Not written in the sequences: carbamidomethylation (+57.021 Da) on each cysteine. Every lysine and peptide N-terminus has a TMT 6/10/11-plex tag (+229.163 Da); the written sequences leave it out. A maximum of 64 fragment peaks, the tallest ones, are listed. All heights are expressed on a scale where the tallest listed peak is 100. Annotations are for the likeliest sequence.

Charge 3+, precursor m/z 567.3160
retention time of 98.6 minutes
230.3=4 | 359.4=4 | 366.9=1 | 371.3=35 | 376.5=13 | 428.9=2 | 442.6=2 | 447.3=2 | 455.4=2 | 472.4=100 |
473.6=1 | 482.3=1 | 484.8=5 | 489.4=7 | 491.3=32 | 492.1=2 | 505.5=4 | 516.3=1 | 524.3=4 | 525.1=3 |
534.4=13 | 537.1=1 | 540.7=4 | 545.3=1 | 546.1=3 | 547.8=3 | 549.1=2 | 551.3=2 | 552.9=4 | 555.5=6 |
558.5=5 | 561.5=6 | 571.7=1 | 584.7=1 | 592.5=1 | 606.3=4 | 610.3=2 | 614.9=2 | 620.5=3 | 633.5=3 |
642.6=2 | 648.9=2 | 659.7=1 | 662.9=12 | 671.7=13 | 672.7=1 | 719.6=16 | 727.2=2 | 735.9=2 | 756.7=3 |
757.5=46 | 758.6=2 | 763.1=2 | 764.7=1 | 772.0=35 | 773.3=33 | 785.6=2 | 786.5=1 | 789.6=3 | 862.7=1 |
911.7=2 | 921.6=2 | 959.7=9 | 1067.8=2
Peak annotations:
472.4	b2 or y6 2+
757.5	b5
491.3	b7 2+
719.6	y4
671.7	y10 2+
376.5	y1
489.4	y2
620.5	y3
758.6	b5 13C
Peptide candidates:
1. EIVADSDVMLK + a sodium ion in place of a proton (+21.982 Da) (site open) (90%)
Neutral mass: 1698.926 Da

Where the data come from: In terms of species, the sample is from Mus musculus. Recorded for this sample: strain: Diversity Outbred; material: heart; mixed in run: 10 mice of ages 6, 12 and 18 months, both sexes. Proteins were digested with trypsin. MS instrument: Orbitrap Fusion | fragmentation: CID. Fragment m/z values are accurate only to about 0.5.